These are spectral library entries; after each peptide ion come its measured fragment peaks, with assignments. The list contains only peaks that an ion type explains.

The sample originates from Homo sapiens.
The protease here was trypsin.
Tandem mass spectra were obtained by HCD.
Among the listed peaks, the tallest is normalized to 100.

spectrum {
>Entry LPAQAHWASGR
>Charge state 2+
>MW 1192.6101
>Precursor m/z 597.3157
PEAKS
110.072;9% "immonium H"
141.103;12% "internal PA-CO"
158.093;6% "y1-NH3"
169.098;14% "internal PA"
175.120;9% "y1"
183.150;25% "a2"
200.104;8% "internal AQ"
209.105;7% "internal AH"
211.146;23% "b2"
215.116;2% "y2-NH3"
232.141;6% "y2"
264.172;30% "b3-H2O"
282.183;7% "b3"
296.153;3% "internal HW-CO"
297.158;47% "internal PAQ"
302.150;2% "y3-NH3"
319.176;23% "y3"
324.148;7% "internal HW"
357.180;3% "y6(2+)"
368.196;21% "internal PAQA"
390.213;56% "y4"
395.185;9% "internal AHW"
408.202;6% "internal AQAH"
410.241;6% "b4"
447.723;3% "y8-H2O(2+)"
448.217;5% "y8-NH3(2+)"
453.285;3% "a5"
481.278;2% "b5"
492.250;6% "y9(2+)"
505.254;16% "internal PAQAH"
540.778;14% "y10(2+)"
559.268;3% "y5-NH3"
576.293;90% "y5"
590.342;2% "a6"
618.338;6% "b6"
691.334;9% "internal PAQAHW"
696.329;3% "y6-NH3"
713.353;100% "y6"
776.427;2% "a7"
784.391;80% "y7"
804.419;2% "b7"
875.461;2% "b8"
894.427;4% "y8-H2O"
895.417;11% "y8-NH3"
912.447;36% "y8"
966.459;3% "y9-NH3"
983.487;62% "y9"
1080.543;16% "y10"
}
Certainty: high

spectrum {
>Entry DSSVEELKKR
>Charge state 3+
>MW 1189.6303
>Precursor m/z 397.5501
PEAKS
159.113;96% "internal SV-CO"
175.071;100% "a2"
175.119;60% "y1"
185.056;16% "b2-H2O"
187.108;30% "internal SV"
201.123;13% "internal VE-CO"
203.066;30% "b2"
229.118;12% "internal VE"
241.082;4% "internal EE-H2O"
242.187;5% "internal LK"
257.195;4% "internal KK"
259.092;12% "internal EE"
272.088;11% "b3-H2O"
272.700;31% "y4(2+)"
303.213;40% "y2"
316.150;6% "internal SVE"
328.216;32% "y5-H2O(2+)"
337.221;14% "y5(2+)"
358.159;5% "internal VEE"
392.737;96% "y6-H2O(2+)"
401.743;72% "y6(2+)"
414.281;3% "y3-NH3"
431.307;41% "y3"
442.274;4% "y7-H2O(2+)"
445.190;10% "internal SVEE"
451.277;57% "y7(2+)"
485.788;8% "y8-H2O(2+)"
494.792;80% "y8(2+)"
538.309;15% "y9(2+)"
544.392;50% "y4"
655.420;4% "y5-H2O"
673.434;57% "y5"
784.467;13% "y6-H2O"
785.457;5% "y6-NH3"
802.479;83% "y6"
}
Certainty: high

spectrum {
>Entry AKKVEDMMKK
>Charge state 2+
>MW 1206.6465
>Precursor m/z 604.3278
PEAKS
101.107;1% "immonium K"
129.102;100% "y1-H2O"
130.086;6% "y1-NH3"
147.112;12% "y1"
183.112;3% "b2-NH3"
200.138;16% "b2"
257.195;3% "y2-H2O"
260.141;3% "internal MK"
275.206;8% "y2"
310.222;1% "b3-H2O"
328.232;4% "b3"
344.145;1% "internal VED"
376.116;2% "internal EDM"
406.246;2% "y3"
409.290;2% "b4-H2O"
427.300;6% "b4"
475.184;2% "internal VEDM"
495.751;1% "y8-H2O(2+)"
496.251;3% "y8-NH3(2+)"
504.762;15% "y8(2+)"
531.278;1% "b9(2+)"
537.287;7% "y4"
556.343;2% "b5"
568.810;9% "y9(2+)"
595.322;5% "prec-H2O(2+)"
652.311;5% "y5"
671.368;4% "b6"
763.346;2% "y6-H2O"
781.353;11% "y6"
802.410;3% "b7"
862.412;5% "y7-H2O"
880.421;23% "y7"
933.451;7% "b8"
990.503;2% "y8-H2O"
991.486;1% "y8-NH3"
1008.517;25% "y8"
1061.537;4% "b9"
}
Certainty: high